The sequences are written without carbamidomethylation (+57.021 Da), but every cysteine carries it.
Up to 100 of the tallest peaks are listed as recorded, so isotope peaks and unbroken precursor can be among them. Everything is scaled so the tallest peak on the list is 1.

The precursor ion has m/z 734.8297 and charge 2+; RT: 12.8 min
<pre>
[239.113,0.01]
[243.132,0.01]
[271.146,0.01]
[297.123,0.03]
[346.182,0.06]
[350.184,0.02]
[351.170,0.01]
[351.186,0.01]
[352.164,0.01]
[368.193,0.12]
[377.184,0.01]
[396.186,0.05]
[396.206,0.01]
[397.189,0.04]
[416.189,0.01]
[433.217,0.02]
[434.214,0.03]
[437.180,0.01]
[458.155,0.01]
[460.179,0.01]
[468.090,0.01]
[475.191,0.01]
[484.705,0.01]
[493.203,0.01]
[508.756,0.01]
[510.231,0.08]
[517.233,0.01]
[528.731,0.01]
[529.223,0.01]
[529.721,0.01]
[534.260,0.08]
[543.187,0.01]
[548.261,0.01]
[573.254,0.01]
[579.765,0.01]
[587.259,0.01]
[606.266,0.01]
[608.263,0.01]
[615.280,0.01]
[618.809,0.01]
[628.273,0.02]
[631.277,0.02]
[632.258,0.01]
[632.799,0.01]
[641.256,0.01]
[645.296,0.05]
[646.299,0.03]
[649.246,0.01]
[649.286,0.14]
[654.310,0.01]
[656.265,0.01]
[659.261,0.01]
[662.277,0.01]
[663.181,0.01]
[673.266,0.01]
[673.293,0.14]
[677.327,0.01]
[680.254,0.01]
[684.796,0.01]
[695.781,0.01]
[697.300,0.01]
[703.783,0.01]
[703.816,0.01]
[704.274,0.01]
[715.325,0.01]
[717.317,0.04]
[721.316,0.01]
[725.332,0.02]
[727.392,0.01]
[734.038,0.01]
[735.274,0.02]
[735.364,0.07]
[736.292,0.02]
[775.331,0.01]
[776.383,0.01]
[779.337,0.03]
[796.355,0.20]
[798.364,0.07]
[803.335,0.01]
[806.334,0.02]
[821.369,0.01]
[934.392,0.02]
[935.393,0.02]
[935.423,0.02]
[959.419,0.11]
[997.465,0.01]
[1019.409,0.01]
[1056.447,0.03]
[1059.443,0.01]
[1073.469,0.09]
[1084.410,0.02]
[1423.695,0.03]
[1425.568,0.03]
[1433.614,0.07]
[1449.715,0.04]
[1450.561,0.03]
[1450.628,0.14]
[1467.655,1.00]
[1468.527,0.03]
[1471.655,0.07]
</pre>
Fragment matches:
297.12,b_3
346.18,y_3
368.19,a_4
377.18,int VNY
396.19,b_4
416.19,y_4-NH3
433.22,y_4
493.20,b_5-NH3
510.23,b_5
517.23,y_5-NH3
534.26,y_5
606.27,y_11-H2O++
615.28,y_11++
631.28,y_6-H2O
632.26,y_6-NH3
645.30,a_6
646.30,a_6 M+1
649.29,y_6
656.27,b_6-NH3
673.29,b_6
779.34,y_7-NH3
796.36,y_7
803.34,b_7-NH3
959.42,y_8
1019.41,b_9-NH3
1056.45,y_9-NH3
1073.47,y_9
Peptide call: (-17.03)-QQGVNYFDTSGNR
Confidence: 90%
Modified residues: cyclisation to pyroglutamate on the N-terminus
Calculated mass: 1467.6379 Da
Intensity explained: 37%
Bond coverage: 9 of 12
Protein: Sodium ion-translocating decarboxylase, beta subunit (Amuc_0204, B2UM99)
Species: Akkermansia muciniphila
Neutral mass: 1467.645 Da
Order not fixed by the main ion series: Q1-Q2, G11-R13

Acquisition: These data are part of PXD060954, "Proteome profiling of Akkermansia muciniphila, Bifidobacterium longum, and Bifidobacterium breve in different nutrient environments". The material is from Akkermansia muciniphila ATCC BAA-835. Recorded for this sample: strain: ATCC BAA-835; treatment: monoculture; medium: BHI base medium; material: cell pellet; time: 24 h. The enzyme used for digestion was trypsin. Instrument | timsTOF Pro.